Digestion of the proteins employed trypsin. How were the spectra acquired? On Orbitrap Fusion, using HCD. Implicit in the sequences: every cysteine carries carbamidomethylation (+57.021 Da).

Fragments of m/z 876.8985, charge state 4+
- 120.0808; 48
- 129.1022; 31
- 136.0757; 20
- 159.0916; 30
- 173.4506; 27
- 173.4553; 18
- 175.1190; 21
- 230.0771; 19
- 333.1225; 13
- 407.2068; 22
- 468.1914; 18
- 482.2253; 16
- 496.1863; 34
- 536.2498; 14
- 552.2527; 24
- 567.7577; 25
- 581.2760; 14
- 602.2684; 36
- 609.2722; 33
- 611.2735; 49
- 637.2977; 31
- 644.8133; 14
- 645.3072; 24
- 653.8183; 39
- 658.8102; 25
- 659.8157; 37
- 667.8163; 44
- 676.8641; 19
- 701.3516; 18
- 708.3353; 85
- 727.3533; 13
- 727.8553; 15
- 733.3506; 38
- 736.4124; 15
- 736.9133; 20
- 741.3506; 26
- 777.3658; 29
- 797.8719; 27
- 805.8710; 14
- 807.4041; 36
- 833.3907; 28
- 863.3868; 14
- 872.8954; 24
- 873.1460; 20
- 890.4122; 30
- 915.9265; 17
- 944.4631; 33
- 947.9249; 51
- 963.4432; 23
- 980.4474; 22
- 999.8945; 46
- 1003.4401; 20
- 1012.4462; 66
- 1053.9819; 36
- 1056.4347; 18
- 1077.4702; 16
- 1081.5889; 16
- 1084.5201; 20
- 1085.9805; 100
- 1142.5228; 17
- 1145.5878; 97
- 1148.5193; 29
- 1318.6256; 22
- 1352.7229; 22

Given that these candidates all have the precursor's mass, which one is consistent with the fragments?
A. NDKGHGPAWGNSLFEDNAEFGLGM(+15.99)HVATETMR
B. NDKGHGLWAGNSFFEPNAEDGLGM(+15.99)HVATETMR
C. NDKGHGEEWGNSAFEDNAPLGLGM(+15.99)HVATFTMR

Result: A, NDKGHGPAWGNSLFEDNAEFGLGM(+15.99)HVATETMR. The matched b and y ions number 30 for A, 13 for B and 6 for C.

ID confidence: 0.99
Annotated peaks: y1+ +R at 175.1190; y3+ +TM at 407.2068; y4+ +E at 536.2498; y5+ +T at 637.2977; y6+ +A at 708.3353; y7+ +V at 807.4041; y8+ +H at 944.4631; y10+ +GM(+15.99) at 1148.5193; y12+ +GL at 1318.6256; y12++ at 659.8157; y13++ +F at 733.3506; y14++ +E at 797.8719; y15++ +A at 833.3907; y16++ +N at 890.4122; y17++ +D at 947.9249; y18++ +E at 1012.4462; y19++ +F at 1085.9805; y20++ +L at 1142.5228; b2+ +ND at 230.0771; b5+ +KGH at 552.2527; b6+ +G at 609.2722; b8+ +PA at 777.3658; b9+ +W at 963.4432; b9++ at 482.2253; b11++ +GN at 567.7577; b12++ +S at 611.2735; b13++ +L at 667.8163; b14++ +F at 741.3506; b15++ +E at 805.8710; b16++ +D at 863.3868; y10-CH4SO+ at 1084.5201; y13-CH4SO++ at 701.3516; y17-CH4SO++ at 915.9265; y18-CH4SO++ at 980.4474; y19-CH4SO++ at 1053.9819; y19-NH3++ at 1077.4702; b10-NH3+ at 1003.4401; b12-H2O++ at 602.2684; b13-H2O++ at 658.8102; a6+ at 581.2760; immonium F at 120.0808; immonium W at 159.0916